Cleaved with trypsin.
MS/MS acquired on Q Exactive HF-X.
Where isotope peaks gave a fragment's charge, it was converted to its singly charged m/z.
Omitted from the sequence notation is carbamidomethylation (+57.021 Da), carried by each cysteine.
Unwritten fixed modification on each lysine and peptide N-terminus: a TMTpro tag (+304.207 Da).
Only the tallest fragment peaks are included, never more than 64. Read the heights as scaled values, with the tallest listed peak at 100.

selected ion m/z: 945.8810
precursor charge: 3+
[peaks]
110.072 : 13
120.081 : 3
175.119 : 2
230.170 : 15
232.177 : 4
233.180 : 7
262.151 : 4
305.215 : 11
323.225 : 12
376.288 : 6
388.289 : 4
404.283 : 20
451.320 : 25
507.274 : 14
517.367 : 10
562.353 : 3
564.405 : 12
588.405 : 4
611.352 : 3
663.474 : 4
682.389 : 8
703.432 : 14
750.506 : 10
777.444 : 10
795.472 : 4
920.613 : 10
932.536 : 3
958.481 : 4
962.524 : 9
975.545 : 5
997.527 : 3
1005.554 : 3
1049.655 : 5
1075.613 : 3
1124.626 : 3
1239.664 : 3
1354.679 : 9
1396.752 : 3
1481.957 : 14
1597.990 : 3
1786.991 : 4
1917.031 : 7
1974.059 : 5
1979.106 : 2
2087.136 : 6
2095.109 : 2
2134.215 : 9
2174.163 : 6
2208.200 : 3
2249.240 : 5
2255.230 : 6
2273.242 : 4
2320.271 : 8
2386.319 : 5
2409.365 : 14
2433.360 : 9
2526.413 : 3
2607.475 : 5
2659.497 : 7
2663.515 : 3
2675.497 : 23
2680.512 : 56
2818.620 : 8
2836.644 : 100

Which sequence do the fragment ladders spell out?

The precursor is at m/z 945.8810, its charge is 3+, and its neutral mass is 2834.621 Da.

Series: y; read from: C-terminus; start: water plus a proton (19.018):
y1 451.320: +432.302 = K(+304.21)
y2 564.405: +113.085 = L/I
y3 663.474: +99.069 = V
y4 750.506: +87.032 = S
y6 920.613: +170.107 = a gap that fits A + V, or G + L/I (order open)
y7 1049.655: +129.042 = E
y8 1481.957: +432.302 = K(+304.21)
MH+ exceeds the last y ion by 1353.67, corresponding to a gap, not read here

b series, N-terminal end first, starting from the mass of a proton (1.007):
b1 404.283: +403.276 = V with the terminal +304.21
b2 517.367: +113.084 = L/I
b3 588.405: +71.038 = A
b4 703.432: +115.027 = D
b? 1005.554: +302.122 = a gap, not read here
b? 1239.664: +234.110 = a gap that fits A + Y, or F + S, or H + P (order open)
b? 1354.679: +115.015 = D
b? 1786.991: +432.312 = K(+304.21)

That gives VLAD<302.122><234.110>DKE<170.107>SVLK; these steps do not settle the rest. Read L as L or I.

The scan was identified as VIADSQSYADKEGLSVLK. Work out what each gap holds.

- SQS: calculated 302.123, observed 302.122
- YA: calculated 234.100, observed 234.110
- GL: calculated 170.106, observed 170.107
Whole peptide: calculated 2834.621 Da, measured 2834.621.

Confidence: 99%
Peak assignments:
305.215,intact tag
376.288,a1
404.283,b1
451.320,y1
517.367,b2
564.405,y2
588.405,b3
663.474,y3
703.432,b4
750.506,y4
920.613,y6
1005.554,b7
1049.655,y7
1124.626,y15++
1239.664,b9
1354.679,b10
1481.957,y8
1786.991,b11